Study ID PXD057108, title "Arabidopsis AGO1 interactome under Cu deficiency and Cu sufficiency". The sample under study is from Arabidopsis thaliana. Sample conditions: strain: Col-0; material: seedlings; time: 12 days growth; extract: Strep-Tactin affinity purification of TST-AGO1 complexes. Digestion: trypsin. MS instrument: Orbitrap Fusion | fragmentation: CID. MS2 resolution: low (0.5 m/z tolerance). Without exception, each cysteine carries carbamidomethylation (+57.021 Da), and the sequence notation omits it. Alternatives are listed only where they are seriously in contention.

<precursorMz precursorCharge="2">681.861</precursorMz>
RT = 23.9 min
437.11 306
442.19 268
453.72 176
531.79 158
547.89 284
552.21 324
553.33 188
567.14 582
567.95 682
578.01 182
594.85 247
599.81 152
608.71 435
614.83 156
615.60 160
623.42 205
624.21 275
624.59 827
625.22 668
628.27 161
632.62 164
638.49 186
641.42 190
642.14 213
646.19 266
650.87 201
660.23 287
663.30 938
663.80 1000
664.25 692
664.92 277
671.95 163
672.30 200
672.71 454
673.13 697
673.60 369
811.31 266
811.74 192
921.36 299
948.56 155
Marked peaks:
| m/z | ion |
|---|---|
| 442.19 | y4 |
| 552.21 | b5 |
| 608.71 | b12²⁺ |
| 624.21 | y6-NH3 |
| 641.42 | y6 |
| 673.13 | prec-H2O²⁺ |
| 811.31 | y8 |
| 921.36 | b9 |
| 948.56 | y9 |
First choice: VSVEHGLAQGTHK
ID confidence: 99%
Other contenders: none in contention
Matched intensity: 21%
Backbone bonds with an ion: 5 of 12
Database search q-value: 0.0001
Order not fixed by the main ion series: V1-E4, G6-L7, A8-Q9, G10-H12